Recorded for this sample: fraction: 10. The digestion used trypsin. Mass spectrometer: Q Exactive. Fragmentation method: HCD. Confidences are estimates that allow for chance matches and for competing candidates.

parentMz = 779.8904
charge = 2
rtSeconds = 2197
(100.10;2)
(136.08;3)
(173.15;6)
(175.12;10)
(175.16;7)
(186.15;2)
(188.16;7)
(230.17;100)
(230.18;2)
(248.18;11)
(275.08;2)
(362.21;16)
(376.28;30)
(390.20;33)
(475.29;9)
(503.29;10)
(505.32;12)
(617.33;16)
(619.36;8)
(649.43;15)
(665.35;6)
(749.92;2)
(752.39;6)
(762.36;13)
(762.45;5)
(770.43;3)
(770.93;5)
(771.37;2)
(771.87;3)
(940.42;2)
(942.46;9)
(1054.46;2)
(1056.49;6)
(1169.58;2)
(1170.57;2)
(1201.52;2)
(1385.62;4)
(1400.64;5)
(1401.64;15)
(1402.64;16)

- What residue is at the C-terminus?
  Lysine (K)

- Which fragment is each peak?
  376.28: y1+; 505.32: y2+; 619.36: y3+; 942.46: y5+; 1056.49: y6+; 1169.58: y7+; 390.20: b1+; 503.29: b2+; 617.33: b3+; 940.42: b5+; 1054.46: b6+; 762.36: y4-NH3+; 362.21: a1+; 475.29: a2+; 771.37: parent-NH3++; 275.08: int C[+57.0215]N; 136.08: imm(Y); 230.17: cleaved tag; 771.87: parent-NH3++ iso1; 1170.57: y7+ iso1

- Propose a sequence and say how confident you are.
  [+229.1629]-C[+57.0215]INYC[+57.0215]NEK[+229.1629]
Probability correct: 99%

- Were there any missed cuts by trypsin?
  Zero.